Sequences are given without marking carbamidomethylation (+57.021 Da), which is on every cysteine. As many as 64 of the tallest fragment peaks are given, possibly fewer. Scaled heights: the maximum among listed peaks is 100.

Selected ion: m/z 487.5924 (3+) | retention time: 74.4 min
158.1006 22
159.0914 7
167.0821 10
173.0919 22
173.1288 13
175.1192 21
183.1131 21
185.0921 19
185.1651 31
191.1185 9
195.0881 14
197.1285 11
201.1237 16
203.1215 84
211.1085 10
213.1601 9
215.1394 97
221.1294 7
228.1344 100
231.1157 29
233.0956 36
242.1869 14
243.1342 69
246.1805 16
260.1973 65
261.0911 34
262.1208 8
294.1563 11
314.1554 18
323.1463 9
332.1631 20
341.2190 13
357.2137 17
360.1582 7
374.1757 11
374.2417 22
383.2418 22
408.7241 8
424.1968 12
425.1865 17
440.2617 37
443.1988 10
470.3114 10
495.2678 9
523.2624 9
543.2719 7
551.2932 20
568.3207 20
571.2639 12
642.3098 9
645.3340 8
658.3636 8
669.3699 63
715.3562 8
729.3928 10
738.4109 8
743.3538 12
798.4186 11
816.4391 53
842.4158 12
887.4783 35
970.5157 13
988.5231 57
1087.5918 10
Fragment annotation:
m/z 246.1805: y2 +VK
m/z 383.2418: y3 +H
m/z 440.2617: y4 +G
m/z 568.3207: y5 +Q
m/z 669.3699: y6 +T
m/z 816.4391: y7 +F
m/z 408.7241: y7^2+
m/z 887.4783: y8 +A
m/z 988.5231: y9 +T
m/z 1087.5918: y10 +V
m/z 243.1342: b2 +IE
m/z 374.1757: b3 +M
m/z 645.3340: b6 +VTA
m/z 551.2932: y5-NH3
m/z 798.4186: y7-H2O
m/z 970.5157: y9-H2O
m/z 215.1394: a2
m/z 294.1563: internal GHV
m/z 314.1554: internal MVT-H2O
m/z 323.1463: internal QGH
m/z 332.1631: internal MVT
m/z 360.1582: internal EMV
m/z 424.1968: internal TQGH
Rank 1: IEMVTAFTQGHVK
Reliability: 99%
Mods: none | Precursor mass error: +4.1 ppm | Share of listed intensity explained: 44% | Cleavages seen: 10 of 12 | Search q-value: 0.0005 | Organism: Bombyx mori

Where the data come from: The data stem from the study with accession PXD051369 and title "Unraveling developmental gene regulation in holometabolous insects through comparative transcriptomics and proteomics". The sample derives from Bombyx mori. Conditions of this sample: material: whole animal; time: egg, freshly laid (white); stage: egg. Digestion: trypsin. MS2 spectra: HCD, acquired on Orbitrap Exploris 480.